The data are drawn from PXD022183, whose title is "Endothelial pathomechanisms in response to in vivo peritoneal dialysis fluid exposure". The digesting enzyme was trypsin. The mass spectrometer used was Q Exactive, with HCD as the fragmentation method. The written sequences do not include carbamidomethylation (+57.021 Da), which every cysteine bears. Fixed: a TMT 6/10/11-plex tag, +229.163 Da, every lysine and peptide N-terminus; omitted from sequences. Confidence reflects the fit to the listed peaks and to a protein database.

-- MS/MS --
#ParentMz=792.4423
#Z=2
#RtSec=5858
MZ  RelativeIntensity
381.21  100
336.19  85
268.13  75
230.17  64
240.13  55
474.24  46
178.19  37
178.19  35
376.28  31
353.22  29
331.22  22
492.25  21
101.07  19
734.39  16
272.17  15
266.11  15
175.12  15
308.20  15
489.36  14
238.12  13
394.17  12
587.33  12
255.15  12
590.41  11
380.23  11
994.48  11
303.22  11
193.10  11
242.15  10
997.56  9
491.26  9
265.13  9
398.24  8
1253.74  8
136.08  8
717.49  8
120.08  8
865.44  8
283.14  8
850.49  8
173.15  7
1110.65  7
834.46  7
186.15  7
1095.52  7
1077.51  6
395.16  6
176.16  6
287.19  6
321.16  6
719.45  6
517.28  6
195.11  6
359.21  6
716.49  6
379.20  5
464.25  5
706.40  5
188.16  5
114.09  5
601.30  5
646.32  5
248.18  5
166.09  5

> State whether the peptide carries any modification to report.
Negative.

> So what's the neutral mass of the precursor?
1582.870 Da = 2 × (m/z − 1.00728).

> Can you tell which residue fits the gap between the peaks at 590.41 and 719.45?
Gap: 129.04 | Match: glutamate (E) | Residue mass: 129.04

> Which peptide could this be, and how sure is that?
- EDIFMETLK | 99%

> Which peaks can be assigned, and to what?
376.28 y1+ +K, 489.36 y2+ +L, 590.41 y3+ +T, 719.45 y4+ +E, 850.49 y5+ +M, 997.56 y6+ +F, 1110.65 y7+ +I, 359.21 b1+ +E, 474.24 b2+ +D, 587.33 b3+ +I, 734.39 b4+ +F, 865.44 b5+ +M, 994.48 b6+ +E, 1095.52 b7+ +T, 1077.51 b7-H2O+, 331.22 a1+, 706.40 a4+, 120.08 Imm-F, 230.17 intact tag

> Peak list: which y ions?
y1, y2, y3, y4, y5, y6 and y7.

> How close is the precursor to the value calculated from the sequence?
The m/z calculates to 792.4414, so the error is +1.1 ppm.

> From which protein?
Zinc-alpha-2-glycoprotein (AZGP1, P25311), residues 94 to 102.

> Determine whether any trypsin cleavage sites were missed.
No missed sites.